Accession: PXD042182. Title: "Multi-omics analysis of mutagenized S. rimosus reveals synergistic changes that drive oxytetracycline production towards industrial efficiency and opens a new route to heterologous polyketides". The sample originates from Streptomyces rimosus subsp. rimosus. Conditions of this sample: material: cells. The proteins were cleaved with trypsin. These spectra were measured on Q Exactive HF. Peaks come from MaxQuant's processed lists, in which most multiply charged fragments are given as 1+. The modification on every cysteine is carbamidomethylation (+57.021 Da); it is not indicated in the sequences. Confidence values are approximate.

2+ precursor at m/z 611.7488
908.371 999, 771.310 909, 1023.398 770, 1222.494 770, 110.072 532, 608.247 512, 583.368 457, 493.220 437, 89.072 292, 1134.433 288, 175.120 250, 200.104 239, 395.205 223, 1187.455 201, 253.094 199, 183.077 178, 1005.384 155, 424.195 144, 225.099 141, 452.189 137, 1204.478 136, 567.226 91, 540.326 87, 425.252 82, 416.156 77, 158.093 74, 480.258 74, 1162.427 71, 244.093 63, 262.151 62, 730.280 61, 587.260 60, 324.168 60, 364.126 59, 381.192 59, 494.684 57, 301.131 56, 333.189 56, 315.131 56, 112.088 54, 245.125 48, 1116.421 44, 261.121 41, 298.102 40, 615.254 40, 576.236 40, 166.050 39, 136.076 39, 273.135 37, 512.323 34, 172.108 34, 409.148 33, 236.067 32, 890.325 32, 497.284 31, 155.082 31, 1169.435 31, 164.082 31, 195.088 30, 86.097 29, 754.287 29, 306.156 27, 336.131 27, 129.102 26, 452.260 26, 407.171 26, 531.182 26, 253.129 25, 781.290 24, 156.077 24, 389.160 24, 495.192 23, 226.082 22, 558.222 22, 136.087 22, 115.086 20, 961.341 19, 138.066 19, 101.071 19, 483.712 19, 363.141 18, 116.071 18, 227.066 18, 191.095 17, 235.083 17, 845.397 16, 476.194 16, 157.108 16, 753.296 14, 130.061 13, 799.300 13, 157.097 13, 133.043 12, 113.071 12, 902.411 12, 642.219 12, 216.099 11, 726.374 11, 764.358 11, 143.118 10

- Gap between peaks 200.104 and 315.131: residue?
  Peak-to-peak difference 115.027; matches aspartate (D), residue mass 115.027.

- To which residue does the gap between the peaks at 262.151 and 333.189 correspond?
  The separation is 71.038, consistent with alanine (A) at residue mass 71.037.

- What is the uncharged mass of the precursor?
  1221.483 Da = 2 × (m/z − 1.00728).

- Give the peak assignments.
  imm. Q = 101.071, imm. H = 110.072, imm. R-NH3 = 112.088, imm. C(cam) = 133.043, imm. Y = 136.076, y1-H2O = 157.108, y1-NH3 = 158.093, a2 = 172.108, y1 = 175.120, b2-NH3 = 183.077, b2 = 200.104, internal QD-CO = 216.099, internal DH-CO = 225.099, internal QD = 244.093, y2-NH3 = 245.125, internal DH = 253.094, y2 = 262.151, internal HY-CO = 273.135, b3-NH3 = 298.102, internal HY = 301.131, b3 = 315.131, y3 = 333.189, internal DHY = 416.156, a4 = 424.195, b4 = 452.189, y4-NH3 = 476.194, y4 = 493.220, internal DHYD = 531.182, y9-H2O^2 = 567.226, y9^2 = 576.236, a5 = 587.260, y5 = 608.247, b5 = 615.254, b6 = 730.280, y6-H2O = 753.296, y6-NH3 = 754.287, y6 = 771.310, y7 = 908.371, b8 = 961.341, y8-H2O = 1005.384, y8 = 1023.398, y9-NH3 = 1134.433, parent = 1222.494

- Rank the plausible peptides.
  - AQDHYDCASR	99%

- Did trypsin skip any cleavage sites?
  Zero missed sites.

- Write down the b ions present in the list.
  b2, b3, b4, b5, b6 and b8.

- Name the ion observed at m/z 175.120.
  The ion y1 gives the peak at m/z 175.120; it corresponds to the last residue (R), charge 1+.

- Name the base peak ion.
  Peak at m/z 908.371, assigned y7: the last 7 residues (HYDCASR), charge 1+.